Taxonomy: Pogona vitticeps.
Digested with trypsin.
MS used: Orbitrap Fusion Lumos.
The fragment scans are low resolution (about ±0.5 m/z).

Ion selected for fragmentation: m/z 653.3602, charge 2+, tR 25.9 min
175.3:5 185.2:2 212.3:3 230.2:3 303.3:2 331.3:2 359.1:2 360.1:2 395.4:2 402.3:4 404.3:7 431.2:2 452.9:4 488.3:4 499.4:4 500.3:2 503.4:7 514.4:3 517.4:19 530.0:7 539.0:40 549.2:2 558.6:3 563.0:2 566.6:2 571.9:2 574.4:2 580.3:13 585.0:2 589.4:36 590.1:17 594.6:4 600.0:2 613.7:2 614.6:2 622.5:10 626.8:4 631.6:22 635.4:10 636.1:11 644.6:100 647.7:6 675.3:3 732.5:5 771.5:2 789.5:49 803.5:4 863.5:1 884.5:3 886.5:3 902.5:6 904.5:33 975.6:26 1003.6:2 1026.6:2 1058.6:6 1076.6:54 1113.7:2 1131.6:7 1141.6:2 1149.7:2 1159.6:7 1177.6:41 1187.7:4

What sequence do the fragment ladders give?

Neutral mass 1304.706 Da (precursor m/z 653.3602, 2+).

y series, read from the C-terminus, beginning at water plus a proton (19.018):
y1 175.3: +156.3 = R
y3 404.3: +229.0 = a gap that could be D + N, or K/Q + T
y4 503.4: +99.1 = V
y5 631.6: +128.2 = K/Q
y6 732.5: +100.9 = T
y7 789.5: +57.0 = G
y8 904.5: +115.0 = D
y9 975.6: +71.1 = A
y10 1076.6: +101.0 = T
y11 1177.6: +101.0 = T
Beyond the last y ion, up to the whole peptide (MH+): 128.1 = K/Q

Stepping through the b ions from the N-terminus, beginning from a proton (1.007):
b2 230.2: +229.2 = a gap that could be D + N, or K/Q + T
b3 331.3: +101.1 = T
b4 402.3: +71.0 = A
b5 517.4: +115.1 = D
b6 574.4: +57.0 = G
b7 675.3: +100.9 = T
b8 803.5: +128.2 = K/Q
b9 902.5: +99.0 = V
b10 1003.6: +101.1 = T
b11 1131.6: +128.0 = K/Q
End of the b ladder to MH+ - H2O: 156.1 = R

It matches KTTADGTKVTQR, which is 1304.705 Da by calculation. These steps cannot tell K from Q.

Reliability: 99%
Interpreted peaks: y1 at 175.3, b2-18 at 212.3, b2 at 230.2, b3 at 331.3, y7(2+) at 395.4, b4 at 402.3, y3 at 404.3, y8(2+) at 452.9, y9(2+) at 488.3, b5-18 at 499.4, y4 at 503.4, b5 at 517.4, y10(2+) at 539.0, b6 at 574.4, y11-18(2+) at 580.3, y11(2+) at 589.4, y5 at 631.6, prec-18(2+) at 644.6, b7 at 675.3, y6 at 732.5, y7-18 at 771.5, y7 at 789.5, b8 at 803.5, b9-18 at 884.5, y8-18 at 886.5, b9 at 902.5, y8 at 904.5, y9 at 975.6, b10 at 1003.6, y10-18 at 1058.6, y10 at 1076.6, b11-18 at 1113.7, b11 at 1131.6, y11-18 at 1159.6, y11 at 1177.6